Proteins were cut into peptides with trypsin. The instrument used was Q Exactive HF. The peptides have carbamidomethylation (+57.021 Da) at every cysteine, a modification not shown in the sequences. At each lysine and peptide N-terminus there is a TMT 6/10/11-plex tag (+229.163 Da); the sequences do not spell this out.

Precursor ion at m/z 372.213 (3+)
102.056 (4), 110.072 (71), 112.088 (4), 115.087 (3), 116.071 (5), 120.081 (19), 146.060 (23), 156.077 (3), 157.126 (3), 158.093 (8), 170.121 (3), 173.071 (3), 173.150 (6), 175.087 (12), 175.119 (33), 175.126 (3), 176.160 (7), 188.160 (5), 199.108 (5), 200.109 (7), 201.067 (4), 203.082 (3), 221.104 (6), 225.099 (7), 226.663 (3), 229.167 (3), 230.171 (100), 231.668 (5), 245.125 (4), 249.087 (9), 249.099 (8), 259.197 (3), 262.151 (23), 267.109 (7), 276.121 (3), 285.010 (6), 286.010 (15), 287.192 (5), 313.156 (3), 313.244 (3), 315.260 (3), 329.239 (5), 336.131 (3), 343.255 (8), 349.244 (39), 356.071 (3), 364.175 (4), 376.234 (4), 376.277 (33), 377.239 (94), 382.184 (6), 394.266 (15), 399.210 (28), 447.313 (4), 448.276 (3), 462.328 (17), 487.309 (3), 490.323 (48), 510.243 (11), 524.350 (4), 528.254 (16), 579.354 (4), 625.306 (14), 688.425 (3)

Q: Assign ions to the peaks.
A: y1 +R (175.119), y2 +S (262.151), y3 +H (399.210), y3^2 (200.109), y4 +E (528.254), y5 +P (625.306), y5^2 (313.156), b1 +F (377.239), b2 +I (490.323), y1-NH3 (158.093), y2-NH3 (245.125), y3-NH3 (382.184), y4-H2O (510.243), a1 (349.244), a2 (462.328), internal HS (225.099), internal EH-H2O (249.099), internal EH (267.109), Imm-E (102.056), Imm-H (110.072), Imm-R-NH3 (112.088), Imm-F (120.081), whole tag (230.171)

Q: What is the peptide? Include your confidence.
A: FIPEHSR, probability 99%

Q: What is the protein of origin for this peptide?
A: EEF1A lysine methyltransferase 1 (Eef1akmt1, Q9CY45), residues 188 to 194.